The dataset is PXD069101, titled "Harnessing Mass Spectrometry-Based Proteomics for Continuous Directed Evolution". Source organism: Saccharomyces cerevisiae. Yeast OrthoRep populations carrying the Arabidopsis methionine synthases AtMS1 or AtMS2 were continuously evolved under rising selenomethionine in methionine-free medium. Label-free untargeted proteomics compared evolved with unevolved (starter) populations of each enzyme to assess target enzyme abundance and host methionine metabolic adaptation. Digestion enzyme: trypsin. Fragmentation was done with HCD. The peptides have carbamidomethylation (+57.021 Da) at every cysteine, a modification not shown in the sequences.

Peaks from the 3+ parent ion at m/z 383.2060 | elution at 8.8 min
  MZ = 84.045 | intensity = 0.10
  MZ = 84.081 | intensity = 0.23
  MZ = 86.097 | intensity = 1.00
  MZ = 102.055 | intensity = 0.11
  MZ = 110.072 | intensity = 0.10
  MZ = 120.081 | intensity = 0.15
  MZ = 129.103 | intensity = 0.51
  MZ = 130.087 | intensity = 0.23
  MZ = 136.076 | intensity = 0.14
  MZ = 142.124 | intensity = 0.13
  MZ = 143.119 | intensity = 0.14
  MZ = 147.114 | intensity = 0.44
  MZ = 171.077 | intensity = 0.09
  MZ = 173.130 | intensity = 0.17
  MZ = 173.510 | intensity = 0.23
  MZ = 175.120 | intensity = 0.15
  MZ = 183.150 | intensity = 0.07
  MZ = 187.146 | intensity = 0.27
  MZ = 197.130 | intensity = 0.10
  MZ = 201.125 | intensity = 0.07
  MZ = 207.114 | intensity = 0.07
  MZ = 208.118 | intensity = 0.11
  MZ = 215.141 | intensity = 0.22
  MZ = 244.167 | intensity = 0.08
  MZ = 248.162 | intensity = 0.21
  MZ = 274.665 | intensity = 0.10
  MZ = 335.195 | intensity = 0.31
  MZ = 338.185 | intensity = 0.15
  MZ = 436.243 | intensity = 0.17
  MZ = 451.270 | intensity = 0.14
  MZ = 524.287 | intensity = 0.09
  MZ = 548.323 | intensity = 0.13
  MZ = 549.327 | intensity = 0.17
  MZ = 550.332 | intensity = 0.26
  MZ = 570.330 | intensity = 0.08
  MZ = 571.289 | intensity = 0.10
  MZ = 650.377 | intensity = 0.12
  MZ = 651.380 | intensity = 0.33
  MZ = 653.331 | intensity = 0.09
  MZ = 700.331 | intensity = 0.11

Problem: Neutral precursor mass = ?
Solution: It is 1146.596 Da, since (m/z − 1.00728) × 3 gives that value.

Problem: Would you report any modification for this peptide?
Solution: Modifications to report: none.

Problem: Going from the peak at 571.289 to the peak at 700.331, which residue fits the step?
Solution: Measured gap 129.042 versus residue mass 129.043: a match to glutamate (E).

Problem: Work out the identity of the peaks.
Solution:
- y1+ +K, 147.114
- y2+ +T, 248.162
- y3+ +S, 335.195
- b5+, 571.289
- b6+ +E, 700.331
- y1-H2O+, 129.103
- y1-NH3+, 130.087
- a2+, 143.119
- E-H2O immonium, 84.045
- K-NH3 immonium, 84.081
- L/I immonium, 86.097
- E immonium, 102.055

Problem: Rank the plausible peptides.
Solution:
1. GLRDEELSTK (99%)

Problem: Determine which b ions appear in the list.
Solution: b5 and b6.

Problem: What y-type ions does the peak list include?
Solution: y1, y2 and y3.